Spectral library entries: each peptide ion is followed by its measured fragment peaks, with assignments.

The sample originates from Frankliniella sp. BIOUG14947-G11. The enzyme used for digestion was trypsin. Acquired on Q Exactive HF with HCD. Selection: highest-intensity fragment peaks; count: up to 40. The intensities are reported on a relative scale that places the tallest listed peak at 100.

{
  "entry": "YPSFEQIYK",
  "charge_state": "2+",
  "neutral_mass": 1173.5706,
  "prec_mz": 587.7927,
  "mass": [112.70, 120.08, 129.10, 130.09, 136.08, 140.14, 147.11, 156.10, 157.10, 173.13, 181.05, 185.09, 200.14, 201.12, 207.11, 211.95, 233.13, 261.12, 263.11, 290.13, 300.99, 301.01, 310.18, 318.13, 472.71, 506.26, 551.32, 648.35, 680.36, 702.34, 744.40, 761.43, 780.45, 827.43, 833.48, 857.48, 865.41, 914.46, 946.56, 1011.51],
  "int": [6, 18, 17, 12, 100, 11, 29, 22, 9, 19, 7, 11, 7, 15, 8, 7, 24, 21, 12, 12, 9, 10, 19, 10, 6, 85, 7, 9, 15, 10, 13, 6, 12, 26, 9, 10, 7, 91, 8, 36],
  "annotation": ["", "imm F", "y1-H2O", "y1-NH3", "imm Y", "", "y1", "", "int PS-CO", "", "", "int PS", "", "", "", "", "a2", "b2", "", "", "", "", "y2", "", "", "y8++", "y4", "", "y5", "int PSFEQI", "", "", "", "y6", "", "", "b7", "y7", "", "y8"]
}
Reliability: 99%

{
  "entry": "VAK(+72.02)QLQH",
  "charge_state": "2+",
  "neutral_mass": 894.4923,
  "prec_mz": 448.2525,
  "mass": [110.07, 143.12, 149.05, 156.08, 156.10, 167.06, 168.05, 169.05, 171.11, 173.13, 175.12, 192.94, 223.06, 224.06, 225.04, 226.04, 267.11, 277.92, 284.13, 342.02, 343.01, 344.01, 346.00, 359.03, 360.03, 361.03, 362.03, 363.02, 363.20, 371.23, 397.22, 398.72, 415.04, 430.09, 432.09, 508.25, 525.28, 725.39, 796.43, 873.51],
  "int": [5, 8, 5, 11, 13, 13, 5, 5, 6, 3, 4, 8, 4, 4, 3, 3, 3, 5, 2, 3, 4, 7, 3, 9, 36, 46, 100, 3, 3, 3, 3, 3, 3, 8, 11, 4, 4, 10, 7, 4],
  "annotation": ["imm H", "a2", "", "y1", "", "", "", "", "b2", "", "", "", "", "", "", "", "y2-NH3", "", "y2", "", "", "", "", "", "", "", "", "", "y5++", "b3", "y3", "y6++", "", "", "", "y4-NH3", "y4", "y5", "y6", ""]
}
Reliability: 90%

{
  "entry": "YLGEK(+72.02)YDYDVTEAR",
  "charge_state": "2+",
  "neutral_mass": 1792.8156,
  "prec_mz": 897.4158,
  "mass": [123.81, 125.72, 136.08, 156.10, 171.11, 173.13, 175.12, 187.07, 246.16, 249.16, 277.15, 300.15, 301.00, 312.16, 330.16, 334.17, 336.19, 369.18, 375.20, 387.19, 463.22, 476.25, 500.27, 552.91, 575.31, 663.34, 666.31, 678.17, 690.34, 694.06, 750.34, 815.88, 853.40, 968.43, 1062.04, 1131.49, 1331.61, 1460.64, 1517.67, 1790.79],
  "int": [4, 4, 35, 32, 4, 7, 4, 6, 18, 59, 28, 4, 17, 5, 4, 16, 6, 9, 9, 37, 6, 17, 8, 4, 16, 7, 9, 4, 21, 4, 4, 7, 34, 56, 4, 100, 41, 6, 55, 4],
  "annotation": ["", "", "imm Y", "", "int LG", "", "y1", "int GE", "y2", "a2", "b2", "int LGE", "", "int EK(+72.02)-H2O", "int EK(+72.02)", "b3", "", "int GEK(+72.02)-H2O", "y3", "int GEK(+72.02)", "b4", "y4", "int LGEK(+72.02)", "", "y5", "b5", "y10++", "", "y6", "", "y12-H2O++", "y13++", "y7", "y8", "", "y9", "y10", "y11", "y12", ""]
}
Reliability: 90%

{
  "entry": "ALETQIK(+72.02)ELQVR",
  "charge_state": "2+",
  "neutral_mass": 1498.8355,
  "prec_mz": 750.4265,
  "mass": [110.07, 120.08, 129.10, 136.08, 147.11, 156.10, 157.13, 173.13, 175.12, 185.13, 204.13, 213.09, 230.11, 274.19, 285.13, 301.00, 314.17, 314.21, 330.16, 341.15, 367.20, 391.14, 402.25, 515.33, 525.27, 644.37, 656.36, 709.34, 717.86, 844.49, 872.41, 946.47, 957.57, 985.49, 1024.44, 1056.53, 1085.62, 1185.57, 1186.69, 1315.71],
  "int": [16, 14, 21, 19, 11, 59, 51, 17, 20, 45, 9, 8, 16, 17, 8, 16, 16, 22, 12, 13, 11, 10, 15, 21, 8, 48, 12, 8, 13, 100, 17, 10, 66, 12, 8, 15, 26, 26, 45, 19],
  "annotation": ["", "", "", "", "", "", "a2", "", "y1", "b2", "", "", "int TQ", "y2", "", "", "b3", "int IK(+72.02)", "int K(+72.02)E", "", "", "", "y3", "y4", "b5-H2O", "y5", "b6", "", "", "y6", "", "", "y7", "", "", "", "y8", "", "", "y10"]
}
Reliability: 90%